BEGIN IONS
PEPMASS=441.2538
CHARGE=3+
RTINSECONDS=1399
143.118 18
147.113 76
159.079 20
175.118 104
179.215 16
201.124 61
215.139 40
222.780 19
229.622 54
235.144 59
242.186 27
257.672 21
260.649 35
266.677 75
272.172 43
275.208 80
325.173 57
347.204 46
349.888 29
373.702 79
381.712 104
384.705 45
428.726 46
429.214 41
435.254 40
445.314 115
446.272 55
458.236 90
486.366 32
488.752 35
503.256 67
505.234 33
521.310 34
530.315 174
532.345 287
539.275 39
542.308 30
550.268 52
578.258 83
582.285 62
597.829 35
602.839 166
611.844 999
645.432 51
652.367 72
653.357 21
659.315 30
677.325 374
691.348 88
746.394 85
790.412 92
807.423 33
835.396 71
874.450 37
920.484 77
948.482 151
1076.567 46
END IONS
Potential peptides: {"VYREELSGLKK": "secure"}
Modified residues: none; Formula: C59H100N16O18; Matched intensity: 59%; Cleavages seen: 7 of 10; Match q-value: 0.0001; Order not shown by the fragments: R3-E5, G8-L9
Ion assignments:
* 147.113 = y(1)
* 201.124 = LS internal
* 235.144 = a(2)
* 242.186 = LK internal
* 257.672 = y(5)-H2O^2+
* 266.677 = y(5)^2+
* 275.208 = y(2)
* 435.254 = precursor-H2O^3+
* 445.314 = y(4)
* 521.310 = y(9)-H2O^2+
* 530.315 = y(9)^2+
* 532.345 = y(5)
* 578.258 = YREE internal
* 602.839 = y(10)-H2O^2+
* 611.844 = y(10)^2+
* 645.432 = y(6)
* 659.315 = b(5)-H2O
* 677.325 = b(5)
* 790.412 = b(6)

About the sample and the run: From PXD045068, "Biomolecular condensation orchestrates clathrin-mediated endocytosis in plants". Species sampled: Arabidopsis thaliana. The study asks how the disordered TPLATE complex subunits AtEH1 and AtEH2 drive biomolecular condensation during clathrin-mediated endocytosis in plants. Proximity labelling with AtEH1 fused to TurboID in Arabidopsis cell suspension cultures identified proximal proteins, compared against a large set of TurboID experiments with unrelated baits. Conditions of this sample: strain: PSB-D; material: cell suspension culture. enzyme=trypsin. Instrument for these spectra: Q Exactive.